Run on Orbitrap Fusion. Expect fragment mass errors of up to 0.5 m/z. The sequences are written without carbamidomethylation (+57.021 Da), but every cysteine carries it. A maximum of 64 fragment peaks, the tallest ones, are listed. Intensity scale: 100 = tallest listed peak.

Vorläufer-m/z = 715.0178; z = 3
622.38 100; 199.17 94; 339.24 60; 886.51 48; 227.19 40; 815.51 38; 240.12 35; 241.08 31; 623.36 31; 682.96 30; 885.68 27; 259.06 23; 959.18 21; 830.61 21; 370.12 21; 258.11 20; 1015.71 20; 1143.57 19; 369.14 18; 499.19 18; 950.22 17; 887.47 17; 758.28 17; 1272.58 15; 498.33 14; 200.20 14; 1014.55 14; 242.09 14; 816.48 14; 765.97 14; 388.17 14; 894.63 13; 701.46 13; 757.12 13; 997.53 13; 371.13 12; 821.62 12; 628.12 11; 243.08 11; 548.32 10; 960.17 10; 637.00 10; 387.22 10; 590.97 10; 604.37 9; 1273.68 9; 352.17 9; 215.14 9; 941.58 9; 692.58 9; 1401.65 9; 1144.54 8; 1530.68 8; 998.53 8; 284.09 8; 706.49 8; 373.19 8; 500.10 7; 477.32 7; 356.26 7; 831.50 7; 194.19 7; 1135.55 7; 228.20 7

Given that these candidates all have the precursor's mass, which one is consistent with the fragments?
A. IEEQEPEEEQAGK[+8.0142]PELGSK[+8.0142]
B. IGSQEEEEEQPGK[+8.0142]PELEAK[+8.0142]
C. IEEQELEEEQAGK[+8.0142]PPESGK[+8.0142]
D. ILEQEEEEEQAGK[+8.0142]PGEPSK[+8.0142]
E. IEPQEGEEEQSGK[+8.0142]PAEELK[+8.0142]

D, namely ILEQEEEEEQAGK[+8.0142]PGEPSK[+8.0142].

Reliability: high, 99%
Fragment matches:
m/z 622.38: y6+
m/z 199.17: a2+
m/z 339.24: y3+
m/z 886.51: y9+
m/z 227.19: b2+
m/z 815.51: y8+
m/z 623.36: y6+ iso1
m/z 959.18: y17++
m/z 830.61: y15++
m/z 1015.71: y18++
m/z 1143.57: y11+
m/z 887.47: y9+ iso1
m/z 1272.58: y12+
m/z 1014.55: y10+
m/z 816.48: y8+ iso1
m/z 765.97: y14++
m/z 894.63: y16++
m/z 701.46: y13++
m/z 757.12: y14-H2O++
m/z 997.53: y10-NH3+
m/z 821.62: y15-H2O++
m/z 637.00: y12++
m/z 604.37: y6-H2O+
m/z 1273.68: y12+ iso1
m/z 1401.65: y13+
m/z 1144.54: y11+ iso1
m/z 1530.68: y14+
m/z 998.53: y10-NH3+ iso1
m/z 356.26: b3+